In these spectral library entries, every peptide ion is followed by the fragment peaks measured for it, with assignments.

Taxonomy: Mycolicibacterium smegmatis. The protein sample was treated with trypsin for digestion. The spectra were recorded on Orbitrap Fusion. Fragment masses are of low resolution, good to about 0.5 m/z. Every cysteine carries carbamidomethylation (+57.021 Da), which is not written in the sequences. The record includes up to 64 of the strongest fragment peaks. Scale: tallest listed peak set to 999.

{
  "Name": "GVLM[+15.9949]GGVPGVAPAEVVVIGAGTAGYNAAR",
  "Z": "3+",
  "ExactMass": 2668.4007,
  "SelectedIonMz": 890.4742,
  "mzs": [129.16, 130.02, 136.13, 157.07, 159.07, 171.12, 175.09, 200.12, 213.18, 214.07, 219.09, 228.16, 232.09, 244.31, 270.17, 284.14, 285.15, 298.18, 299.21, 369.18, 397.23, 431.25, 444.42, 474.19, 538.60, 556.30, 566.39, 586.20, 602.37, 612.41, 622.23, 630.54, 651.29, 666.36, 676.35, 721.42, 722.41, 728.37, 747.40, 761.48, 815.97, 820.44, 823.41, 824.68, 830.82, 880.39, 882.34, 883.77, 901.97, 943.55, 944.61, 954.54, 988.28, 990.51, 1008.49, 1009.50, 1038.41, 1046.01, 1089.52, 1121.74, 1132.05, 1146.46, 1205.55, 1220.47],
  "intensities": [473, 426, 517, 300, 574, 377, 791, 538, 400, 353, 349, 309, 342, 332, 401, 308, 319, 699, 443, 288, 483, 618, 380, 360, 339, 309, 396, 348, 621, 344, 340, 992, 432, 328, 432, 319, 418, 368, 289, 286, 287, 446, 351, 312, 350, 712, 382, 503, 527, 338, 359, 518, 392, 688, 999, 818, 347, 475, 337, 632, 346, 304, 335, 360],
  "ion": ["a2", "", "imm Y", "b2", "", "", "y1", "", "", "", "", "y2-H2O", "", "", "b3", "", "", "", "", "", "", "y4", "", "b5", "", "", "", "", "", "", "", "", "y6", "", "b15++", "", "y7", "", "", "", "", "", "y8", "", "", "y9", "", "", "", "y20++", "", "b11", "", "", "y11", "y11 isotope", "", "", "", "", "", "", "", ""]
}
Probability correct: 99%

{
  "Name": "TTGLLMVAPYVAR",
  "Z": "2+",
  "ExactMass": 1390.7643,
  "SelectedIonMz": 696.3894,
  "mzs": [120.22, 130.16, 136.15, 141.09, 157.14, 158.07, 159.07, 171.04, 173.02, 175.09, 185.11, 187.12, 200.26, 209.35, 228.21, 235.14, 242.16, 260.13, 261.23, 272.13, 284.21, 321.23, 345.32, 355.40, 365.28, 373.12, 403.35, 424.74, 441.12, 468.38, 478.36, 494.50, 500.20, 530.47, 537.81, 557.35, 561.45, 599.38, 600.61, 605.44, 625.07, 642.07, 665.86, 676.51, 686.29, 693.43, 715.31, 724.39, 731.41, 765.11, 775.46, 776.39, 801.20, 806.01, 876.52, 906.51, 907.55, 931.35, 962.32, 1003.91, 1019.67, 1020.60, 1189.64, 1190.84],
  "intensities": [98, 163, 188, 134, 122, 99, 102, 197, 104, 451, 134, 111, 107, 124, 122, 102, 620, 226, 155, 222, 121, 152, 286, 224, 139, 205, 141, 130, 115, 125, 93, 91, 90, 113, 88, 206, 112, 109, 112, 436, 137, 107, 100, 483, 142, 125, 141, 104, 162, 88, 522, 199, 90, 97, 94, 999, 210, 133, 114, 97, 364, 157, 105, 87],
  "ion": ["", "", "imm Y", "", "y1-H2O", "", "", "", "", "y1 or a2", "b2-H2O", "", "", "", "y2-H2O", "", "b3-H2O", "b3", "", "", "", "", "y3", "", "", "b4", "", "", "", "b5-H2O", "", "", "", "", "", "", "", "b6-H2O", "", "y5", "", "", "", "y6", "", "", "", "", "", "", "y7", "y7 isotope", "", "", "", "y8", "y8 isotope", "", "", "", "y9", "y9 isotope", "y11", "y11 isotope"]
}
Probability correct: 99%

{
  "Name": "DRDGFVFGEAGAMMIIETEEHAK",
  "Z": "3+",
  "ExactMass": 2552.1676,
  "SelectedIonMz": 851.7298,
  "mzs": [120.22, 129.99, 136.07, 147.09, 173.08, 175.11, 183.20, 185.14, 187.07, 199.08, 200.14, 201.18, 213.08, 218.10, 225.07, 227.11, 256.15, 272.08, 284.11, 302.08, 327.22, 329.11, 355.17, 462.11, 469.33, 484.26, 501.15, 512.31, 547.40, 554.44, 575.14, 576.45, 578.64, 584.19, 610.29, 612.04, 613.15, 626.23, 628.37, 685.35, 690.23, 710.85, 714.24, 750.40, 772.49, 782.42, 783.36, 843.41, 844.42, 880.65, 883.42, 956.48, 957.49, 990.05, 1023.41, 1069.59, 1071.48, 1072.48, 1142.53, 1151.51, 1200.63, 1201.57, 1222.52, 1223.56],
  "intensities": [462, 331, 387, 329, 318, 540, 421, 602, 486, 351, 699, 857, 311, 364, 332, 312, 652, 426, 302, 340, 297, 482, 589, 306, 518, 374, 385, 383, 297, 319, 437, 662, 334, 519, 364, 659, 369, 365, 328, 380, 406, 318, 339, 298, 427, 836, 464, 522, 359, 320, 615, 999, 673, 382, 410, 684, 942, 685, 478, 354, 385, 362, 563, 559],
  "ion": ["imm F", "", "", "y1", "", "", "", "", "", "", "y2-H2O", "", "", "y2", "", "", "", "b2", "", "", "", "", "y3", "", "", "y4", "", "b9++", "", "", "", "b11++", "", "", "", "b12++", "", "", "", "", "", "", "y6", "", "", "", "", "y7", "y7 isotope", "", "", "y8", "y8 isotope", "", "b9", "y9", "", "", "", "b11", "y10", "y10 isotope", "b12", ""]
}
Probability correct: 99%

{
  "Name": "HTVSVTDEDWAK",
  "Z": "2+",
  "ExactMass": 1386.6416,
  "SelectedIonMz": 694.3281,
  "mzs": [129.13, 130.11, 136.16, 147.12, 157.18, 159.09, 166.14, 173.09, 175.11, 187.15, 193.04, 195.13, 211.15, 218.23, 221.13, 230.12, 235.08, 239.14, 258.07, 276.18, 288.18, 294.26, 302.17, 338.15, 346.03, 361.57, 386.04, 403.13, 404.20, 405.21, 420.28, 421.15, 432.84, 460.77, 500.12, 506.25, 519.44, 520.12, 524.29, 531.25, 553.80, 571.63, 607.27, 645.46, 648.39, 660.34, 676.29, 677.39, 685.53, 722.39, 763.49, 813.45, 815.23, 851.55, 864.41, 886.26, 966.47, 984.25, 1050.45, 1051.51, 1149.57, 1150.75, 1241.67, 1250.57],
  "intensities": [146, 449, 75, 273, 99, 526, 210, 188, 648, 139, 108, 288, 162, 294, 174, 89, 144, 999, 442, 176, 136, 80, 124, 140, 87, 122, 96, 84, 696, 95, 429, 501, 98, 295, 121, 115, 194, 95, 142, 83, 125, 169, 111, 108, 209, 163, 215, 343, 488, 110, 102, 82, 126, 109, 231, 81, 353, 356, 338, 113, 283, 109, 94, 194],
  "ion": ["y1-H2O", "y1-NH3", "", "y1", "", "imm W", "", "", "", "", "", "", "a2", "y2", "b2-H2O", "", "", "b2", "", "", "", "", "", "b3", "", "", "", "", "y3", "y3 isotope", "", "", "y7++", "", "", "b5-H2O", "y4", "", "b5", "", "", "", "b6-H2O", "", "y5", "", "", "", "parent-H2O++", "b7-H2O", "y6", "", "", "b8-H2O", "y7", "", "b9-H2O", "b9", "y9", "y9 isotope", "y10", "y10 isotope", "b11", "y11"]
}
Probability correct: 99%